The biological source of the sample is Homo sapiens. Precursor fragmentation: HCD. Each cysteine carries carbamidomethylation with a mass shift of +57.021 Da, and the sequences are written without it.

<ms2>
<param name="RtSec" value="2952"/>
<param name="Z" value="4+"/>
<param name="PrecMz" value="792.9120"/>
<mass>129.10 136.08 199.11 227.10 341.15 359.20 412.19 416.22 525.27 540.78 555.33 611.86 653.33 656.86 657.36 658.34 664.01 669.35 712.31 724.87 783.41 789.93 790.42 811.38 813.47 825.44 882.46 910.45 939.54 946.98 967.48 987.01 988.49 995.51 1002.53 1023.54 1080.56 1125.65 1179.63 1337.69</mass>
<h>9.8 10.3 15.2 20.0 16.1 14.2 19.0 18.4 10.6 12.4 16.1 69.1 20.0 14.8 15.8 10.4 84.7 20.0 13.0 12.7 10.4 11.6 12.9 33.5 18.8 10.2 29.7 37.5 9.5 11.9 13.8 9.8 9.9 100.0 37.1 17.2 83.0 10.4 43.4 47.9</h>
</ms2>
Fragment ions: [(416.22, "y4"), (1002.53, "y9"), (1337.69, "y12"), (669.35, "y12++"), (789.93, "y14++"), (825.44, "y15++"), (882.46, "y16++"), (946.98, "y17++"), (995.51, "y18++"), (664.01, "y18+++"), (712.31, "b7"), (811.38, "b8"), (910.45, "b9"), (1023.54, "b10"), (1080.56, "b11"), (540.78, "b11++"), (1179.63, "b12"), (129.10, "y1-H2O"), (724.87, "y13-NH3++"), (987.01, "y18-NH3++"), (199.11, "int(PT)"), (227.10, "int(PE)"), (341.15, "int(PEN)"), (412.19, "int(PENA)"), (525.27, "int(PENAL)"), (653.33, "int(PENALQ)"), (136.08, "Imm-Y"), (790.42, "y14++ 13C")]
Leading candidate: SGAMLHDVVLGVPENALQPTHPVYNIGPDK
Confidence in the match: probable, 90%
Next best: none in contention
PTMs: none
Calculated monoisotopic mass: 3167.6074 Da
Error: +3.6 ppm
Cleavages seen: 13 of 29
Protein: Protein farnesyltransferase subunit beta (FNTB, P49356)
Protein positions: 378-407
Measured neutral mass: 3167.619 Da
Order taken from the database: S1-D7, L17-Q18, P19-H21, P22-I26, G27-K30